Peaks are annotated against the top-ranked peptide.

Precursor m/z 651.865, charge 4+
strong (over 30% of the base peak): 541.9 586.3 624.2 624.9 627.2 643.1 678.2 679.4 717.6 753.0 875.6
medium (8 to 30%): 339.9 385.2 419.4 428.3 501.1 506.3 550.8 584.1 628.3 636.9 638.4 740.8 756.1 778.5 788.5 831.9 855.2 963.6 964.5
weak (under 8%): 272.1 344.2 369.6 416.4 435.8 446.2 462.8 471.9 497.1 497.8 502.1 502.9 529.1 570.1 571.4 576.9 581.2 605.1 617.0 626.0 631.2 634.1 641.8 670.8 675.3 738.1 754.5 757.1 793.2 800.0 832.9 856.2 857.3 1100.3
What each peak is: y2 +PR 272.1; y3 +L 385.2; y5 +PV 581.2; y6 +P 678.2; y6^2 339.9; y7 +D 793.2; y9^2 +PK(tmt) 624.2; y11^2 +EG 717.6; y12^2 +A 753.0; y13^2 +A 788.5; y14^2 +S 831.9; y15^2 +S 875.6; y15^3 584.1; b3 +(tmt)-AEA 501.1; b6 +PGT 756.1; b7 +V 855.2; b7^2 428.3; b10^2 +SSA 550.8; b11^2 +A 586.3; b13^2 +EG 679.4; b16^2 +PK(tmt)D 963.6; b3 13C 502.1; b6 13C 757.1; b7 13C 856.2
Candidate peptides:
1. (tmt)-AEAPGTVSSAAEGPK(tmt)DPPVLPR (99%)
Monoisotopic mass: 2603.4325 Da | Share of listed intensity explained: 52% | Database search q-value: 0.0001 | Protein's organism: Mus musculus | Precursor neutral mass: 2603.431 Da

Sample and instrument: Sample species: Mus musculus. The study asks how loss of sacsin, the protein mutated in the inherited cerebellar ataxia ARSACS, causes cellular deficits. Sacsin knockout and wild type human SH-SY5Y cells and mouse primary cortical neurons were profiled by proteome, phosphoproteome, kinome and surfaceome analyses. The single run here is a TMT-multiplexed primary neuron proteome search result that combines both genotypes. The proteins underwent trypsin digestion. The peptide ions were fragmented by CID. Fragment m/z values are accurate only to about 0.5.